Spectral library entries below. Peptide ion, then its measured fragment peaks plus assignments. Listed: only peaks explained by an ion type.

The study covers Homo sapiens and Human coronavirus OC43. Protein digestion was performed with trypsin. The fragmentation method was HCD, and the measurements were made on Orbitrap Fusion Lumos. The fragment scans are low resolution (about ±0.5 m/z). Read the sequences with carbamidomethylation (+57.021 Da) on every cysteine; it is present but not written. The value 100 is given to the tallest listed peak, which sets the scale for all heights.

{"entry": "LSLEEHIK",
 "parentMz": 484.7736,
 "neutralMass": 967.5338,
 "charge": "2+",
 "mz_values": [110.18, 129.15, 147.19, 173.15, 183.25, 201.18, 384.95, 397.32, 428.36, 475.87, 526.44, 655.42, 768.59, 838.47, 855.57],
 "intensity_values": [13, 18, 16, 46, 15, 28, 21, 15, 13, 17, 18, 38, 55, 18, 100],
 "ann": ["imm. H", "y_1-H2O", "y_1", "a_2", "b_2-H2O", "b_2", "y_6^2", "y_3", "y_7^2", "p-H2O^2", "y_4", "y_5", "y_6", "y_7-NH3", "y_7"]}
Estimated confidence: firm, 99%

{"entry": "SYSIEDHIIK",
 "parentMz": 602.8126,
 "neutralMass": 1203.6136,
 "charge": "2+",
 "mz_values": [130.21, 136.09, 147.20, 223.18, 251.15, 338.34, 373.42, 510.42, 559.50, 754.36, 867.39, 954.57, 955.57],
 "intensity_values": [7, 100, 6, 61, 17, 7, 6, 6, 7, 6, 13, 29, 8],
 "ann": ["y_1-NH3", "imm. Y", "y_1", "a_2", "b_2", "b_3", "y_3", "y_4", "y_9^2", "y_6", "y_7", "y_8", "y_8 isotope"]}
Estimated confidence: good, 95%

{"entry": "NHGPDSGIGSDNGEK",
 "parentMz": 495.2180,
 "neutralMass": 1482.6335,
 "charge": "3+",
 "mz_values": [129.11, 147.18, 252.25, 258.23, 309.18, 333.31, 409.31, 447.26, 448.32, 489.31, 521.19, 562.27, 590.22, 647.31, 648.30, 649.31, 665.28, 666.30, 688.31, 706.36, 707.55, 778.44, 819.48],
 "intensity_values": [5, 4, 14, 4, 9, 11, 14, 14, 5, 18, 6, 12, 4, 31, 14, 16, 58, 19, 11, 100, 17, 5, 3],
 "ann": ["y_1-H2O", "y_1", "b_2 or b_5-H2O^2", "y_2-H2O", "b_3", "y_3 or b_7^2", "b_9-H2O^2", "y_4", "y_4 isotope", "p-H2O^3", "b_5", "y_5", "b_6-H2O", "b_7-H2O", "b_7-H2O isotope", "y_6", "b_7", "b_7 isotope", "y_7-H2O", "y_7", "y_7 isotope", "b_8", "y_8"]}
Estimated confidence: firm, 99%

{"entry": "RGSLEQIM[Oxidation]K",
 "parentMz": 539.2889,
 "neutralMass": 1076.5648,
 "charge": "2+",
 "mz_values": [129.14, 147.19, 294.21, 336.27, 392.90, 397.27, 414.38, 543.32, 671.34, 672.38, 756.45, 784.48, 785.52],
 "intensity_values": [47, 42, 44, 20, 26, 25, 11, 44, 100, 48, 62, 90, 19],
 "ann": ["a_1 or y_1-H2O", "y_1", "y_2", "b_6^2", "b_7^2", "b_4-NH3", "b_4", "b_5", "b_6", "b_6 isotope", "a_7", "b_7", "b_7 isotope"]}
Estimated confidence: firm, 99%